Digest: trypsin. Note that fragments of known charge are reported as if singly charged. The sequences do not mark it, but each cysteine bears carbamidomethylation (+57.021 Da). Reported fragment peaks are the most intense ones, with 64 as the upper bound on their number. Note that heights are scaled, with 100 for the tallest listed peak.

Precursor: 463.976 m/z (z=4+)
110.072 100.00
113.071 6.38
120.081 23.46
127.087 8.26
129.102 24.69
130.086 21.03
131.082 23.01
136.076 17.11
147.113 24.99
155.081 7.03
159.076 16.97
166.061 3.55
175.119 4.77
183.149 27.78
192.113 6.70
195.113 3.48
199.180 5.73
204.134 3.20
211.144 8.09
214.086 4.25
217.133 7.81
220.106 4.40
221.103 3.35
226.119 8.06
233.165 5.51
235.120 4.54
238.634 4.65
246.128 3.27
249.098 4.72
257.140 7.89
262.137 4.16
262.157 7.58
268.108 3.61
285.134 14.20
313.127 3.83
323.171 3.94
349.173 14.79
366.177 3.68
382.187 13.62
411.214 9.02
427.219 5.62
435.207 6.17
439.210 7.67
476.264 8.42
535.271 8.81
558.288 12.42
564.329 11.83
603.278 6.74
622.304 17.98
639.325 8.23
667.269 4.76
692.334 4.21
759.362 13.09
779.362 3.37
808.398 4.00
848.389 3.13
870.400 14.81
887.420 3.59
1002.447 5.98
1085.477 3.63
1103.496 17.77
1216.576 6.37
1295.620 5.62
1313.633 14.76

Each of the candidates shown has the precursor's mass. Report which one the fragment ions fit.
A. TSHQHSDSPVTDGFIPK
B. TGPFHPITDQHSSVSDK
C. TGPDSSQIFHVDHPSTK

The answer is TGPFHPITDQHSSVSDK, option B. Matched fragment ions of the b and y series: 1 for A, 12 for B and 2 for C.

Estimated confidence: near certain
Identified fragments: Imm-H 110.072, Imm-F 120.081, internal-GP-28 127.087, y1-18 129.102, y1-17 130.086, a2 131.082, y1 147.113, internal-GP 155.081, b2 159.076, internal-PI-28 183.149, internal-PI 211.144, internal-HP 235.120, internal-FH-28 257.140, y2 262.137, internal-FH 285.134, y3 349.173, internal-PFH 382.187, internal-PITD 427.219, y8-18^2 435.207, internal-GPFH 439.210, y5 535.271, y6 622.304, internal-PITDQH 692.334, y7 759.362, y8-17 870.400, y8 887.420, y9 1002.447, y10-18 1085.477, y10 1103.496, y11 1216.576, y12-18 1295.620, y12 1313.633